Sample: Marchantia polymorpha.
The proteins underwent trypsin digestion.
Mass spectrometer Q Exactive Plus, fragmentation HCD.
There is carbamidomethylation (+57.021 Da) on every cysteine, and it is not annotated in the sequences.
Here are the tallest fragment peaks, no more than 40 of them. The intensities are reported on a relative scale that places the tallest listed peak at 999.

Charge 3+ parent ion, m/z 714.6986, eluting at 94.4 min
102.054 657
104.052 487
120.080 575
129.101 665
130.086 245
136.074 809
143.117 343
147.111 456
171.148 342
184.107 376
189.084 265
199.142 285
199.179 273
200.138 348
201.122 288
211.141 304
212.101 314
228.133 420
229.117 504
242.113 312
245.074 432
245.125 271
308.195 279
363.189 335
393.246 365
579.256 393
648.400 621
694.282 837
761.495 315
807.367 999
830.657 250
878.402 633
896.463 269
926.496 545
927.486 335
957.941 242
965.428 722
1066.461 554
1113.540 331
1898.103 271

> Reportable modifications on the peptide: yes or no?
No reportable modification.

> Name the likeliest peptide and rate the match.
NPPILLLDEATSALDSESEK [99%]

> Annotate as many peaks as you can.
807.367: y7
694.282: y6
965.428: y9
129.101: y1-H2O
102.054: Imm-E
878.402: y8
648.400: b6
147.111: y1
579.256: y5
184.107: a2
212.101: b2
308.195: internal-PPI
130.086: y1-NH3

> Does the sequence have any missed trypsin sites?
No missed sites.